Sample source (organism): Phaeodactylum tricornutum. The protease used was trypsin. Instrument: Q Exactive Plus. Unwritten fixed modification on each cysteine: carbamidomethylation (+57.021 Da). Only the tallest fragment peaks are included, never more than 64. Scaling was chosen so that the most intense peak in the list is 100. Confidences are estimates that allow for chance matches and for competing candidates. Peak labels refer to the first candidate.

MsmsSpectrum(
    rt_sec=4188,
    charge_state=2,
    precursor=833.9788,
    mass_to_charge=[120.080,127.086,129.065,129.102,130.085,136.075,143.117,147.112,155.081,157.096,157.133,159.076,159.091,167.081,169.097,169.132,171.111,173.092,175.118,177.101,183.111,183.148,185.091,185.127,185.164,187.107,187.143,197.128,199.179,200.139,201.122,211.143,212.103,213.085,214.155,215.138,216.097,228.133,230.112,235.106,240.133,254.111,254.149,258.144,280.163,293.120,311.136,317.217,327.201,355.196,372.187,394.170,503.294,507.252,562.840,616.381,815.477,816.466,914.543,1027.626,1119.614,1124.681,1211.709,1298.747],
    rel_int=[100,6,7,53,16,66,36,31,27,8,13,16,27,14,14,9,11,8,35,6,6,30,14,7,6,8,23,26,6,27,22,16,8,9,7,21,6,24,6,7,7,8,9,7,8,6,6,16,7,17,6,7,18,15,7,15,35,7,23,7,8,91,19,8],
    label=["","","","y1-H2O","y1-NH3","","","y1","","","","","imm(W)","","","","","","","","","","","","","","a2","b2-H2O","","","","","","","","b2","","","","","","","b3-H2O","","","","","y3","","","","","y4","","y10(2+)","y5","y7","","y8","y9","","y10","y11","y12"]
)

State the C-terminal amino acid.
Lysine, i.e. K.

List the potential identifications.
* LTGPSSPIVAQLWGIK [99%]